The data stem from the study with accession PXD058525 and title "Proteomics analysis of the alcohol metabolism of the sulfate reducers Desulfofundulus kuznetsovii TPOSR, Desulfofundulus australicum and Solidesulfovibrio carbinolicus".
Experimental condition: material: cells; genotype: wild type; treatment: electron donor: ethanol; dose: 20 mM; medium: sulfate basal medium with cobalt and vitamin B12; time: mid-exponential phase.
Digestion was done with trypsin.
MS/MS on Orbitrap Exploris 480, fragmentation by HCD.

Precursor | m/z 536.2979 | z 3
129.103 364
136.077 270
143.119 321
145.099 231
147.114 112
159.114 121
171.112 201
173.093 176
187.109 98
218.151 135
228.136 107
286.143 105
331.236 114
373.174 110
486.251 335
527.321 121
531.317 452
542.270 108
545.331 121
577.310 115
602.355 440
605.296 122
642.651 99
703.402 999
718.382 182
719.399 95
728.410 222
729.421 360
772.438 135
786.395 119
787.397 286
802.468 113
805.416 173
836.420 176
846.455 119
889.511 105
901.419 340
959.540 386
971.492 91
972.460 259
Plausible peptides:
* DFKP(ox)TLSVTAAELAK: fair, 70%
Matched peaks: 147.114 (y1) | 218.151 (y2) | 331.236 (y3) | 531.317 (y5) | 602.355 (y6) | 703.402 (y7) | 802.468 (y8) | 889.511 (y9) | 605.296 (b5) | 718.382 (b6) | 805.416 (b7) | 129.103 (y1-18) | 787.397 (b7-18) | 373.174 (internal-TAAE)